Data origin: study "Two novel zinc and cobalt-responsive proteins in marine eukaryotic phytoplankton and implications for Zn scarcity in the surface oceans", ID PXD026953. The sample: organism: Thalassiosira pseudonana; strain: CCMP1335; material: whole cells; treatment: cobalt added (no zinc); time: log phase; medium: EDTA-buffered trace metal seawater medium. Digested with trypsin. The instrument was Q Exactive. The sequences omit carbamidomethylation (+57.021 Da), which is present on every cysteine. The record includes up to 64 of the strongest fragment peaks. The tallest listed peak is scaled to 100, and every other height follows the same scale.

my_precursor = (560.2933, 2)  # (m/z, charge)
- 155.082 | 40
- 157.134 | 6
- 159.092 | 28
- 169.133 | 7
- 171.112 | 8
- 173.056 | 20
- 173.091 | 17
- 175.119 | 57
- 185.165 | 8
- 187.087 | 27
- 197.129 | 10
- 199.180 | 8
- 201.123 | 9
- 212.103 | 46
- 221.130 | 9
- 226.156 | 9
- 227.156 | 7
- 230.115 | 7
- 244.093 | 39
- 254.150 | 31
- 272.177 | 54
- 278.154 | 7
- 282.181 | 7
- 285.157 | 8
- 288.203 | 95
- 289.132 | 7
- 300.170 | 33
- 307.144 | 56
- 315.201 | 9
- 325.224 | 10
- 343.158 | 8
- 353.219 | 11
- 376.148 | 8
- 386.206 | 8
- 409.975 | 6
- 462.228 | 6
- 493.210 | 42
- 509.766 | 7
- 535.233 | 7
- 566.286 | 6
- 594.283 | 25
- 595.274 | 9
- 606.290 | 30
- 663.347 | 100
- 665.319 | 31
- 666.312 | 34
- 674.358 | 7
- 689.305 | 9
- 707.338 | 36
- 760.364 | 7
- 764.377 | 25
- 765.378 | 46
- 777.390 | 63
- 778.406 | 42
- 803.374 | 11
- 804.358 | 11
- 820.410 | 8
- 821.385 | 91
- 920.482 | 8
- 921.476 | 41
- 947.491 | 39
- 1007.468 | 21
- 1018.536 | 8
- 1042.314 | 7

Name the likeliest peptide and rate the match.
ATGLNPYDIR (99%)

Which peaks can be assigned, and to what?
y1 at 175.119; y2 at 288.203; y4 at 566.286; y5 at 663.347; y6 at 777.390; y8 at 947.491; b2 at 173.091; b3 at 230.115; y3-17 at 386.206; y6-17 at 760.364; b2-18 at 155.082; b3-18 at 212.103; GLN internal at 285.157; PYD internal at 376.148

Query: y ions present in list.
y1, y2, y4, y5, y6 and y8.

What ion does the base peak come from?
Ion: y5. m/z: 663.347. Corresponds to the last 5 residues (PYDIR), charge 1+.

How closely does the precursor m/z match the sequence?
The theoretical m/z is 560.2933, which gives an error of 0.0 ppm.

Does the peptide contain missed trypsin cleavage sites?
Count: 0.